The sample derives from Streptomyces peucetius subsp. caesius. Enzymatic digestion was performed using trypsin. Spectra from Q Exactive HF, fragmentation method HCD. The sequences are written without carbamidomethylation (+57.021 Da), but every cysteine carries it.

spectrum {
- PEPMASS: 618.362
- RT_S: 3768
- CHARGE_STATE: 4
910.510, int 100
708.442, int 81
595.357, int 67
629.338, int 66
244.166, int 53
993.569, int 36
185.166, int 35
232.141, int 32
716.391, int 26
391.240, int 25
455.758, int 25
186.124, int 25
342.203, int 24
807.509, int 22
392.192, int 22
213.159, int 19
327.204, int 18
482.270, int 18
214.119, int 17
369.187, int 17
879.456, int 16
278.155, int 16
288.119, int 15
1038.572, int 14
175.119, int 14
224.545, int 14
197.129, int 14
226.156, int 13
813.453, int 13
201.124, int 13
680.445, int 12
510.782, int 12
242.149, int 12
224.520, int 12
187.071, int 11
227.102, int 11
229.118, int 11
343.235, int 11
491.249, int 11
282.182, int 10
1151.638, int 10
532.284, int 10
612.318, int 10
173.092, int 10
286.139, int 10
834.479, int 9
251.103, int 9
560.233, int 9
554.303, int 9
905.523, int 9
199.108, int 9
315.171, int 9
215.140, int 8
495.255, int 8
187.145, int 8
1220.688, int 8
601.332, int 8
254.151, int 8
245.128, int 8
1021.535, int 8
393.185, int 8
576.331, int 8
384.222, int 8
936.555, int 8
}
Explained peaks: {"y1 +R": 175.119, "y2 +G": 232.141, "y5 +GKD": 532.284, "y6 +P": 629.338, "y6^2+": 315.171, "y8 +AL": 813.453, "y9 +P": 910.510, "y9^2+": 455.758, "y10 +Q": 1038.572, "y11 +L": 1151.638, "y11^2+": 576.331, "b3 +RPD": 369.187, "b4 +I": 482.270, "b5 +L": 595.357, "b6 +I": 708.442, "b7 +V": 807.509, "b8 +E": 936.555, "b9 +G": 993.569, "b11 +LN": 1220.688, "y6-NH3": 612.318, "y10-NH3": 1021.535, "y10-H2O^2+": 510.782, "a6": 680.445, "IV-CO internal": 185.166, "GK internal": 186.124, "EG internal": 187.071, "DI-CO internal": 201.124, "IV internal": 213.159, "NV internal": 214.119, "DI internal": 229.118, "LQ internal": 242.149, "PAL internal": 282.182, "VEG internal": 286.139, "LNV internal": 327.204, "DIL internal": 342.203, "GLNV internal": 384.222}
Proposed peptides:
1. RPDILIVEGLNVLQPALPGKDGR	confident
Molecular formula: C110H188N32O32
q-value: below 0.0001
Protein: Pantothenate kinase (coaA, A0ABY6IAI3)
Residues: 206-228
Precursor neutral mass: 2469.419 Da
Order not fixed by the main ion series: R1-D3, L10-N11, A16-L17, G19-D21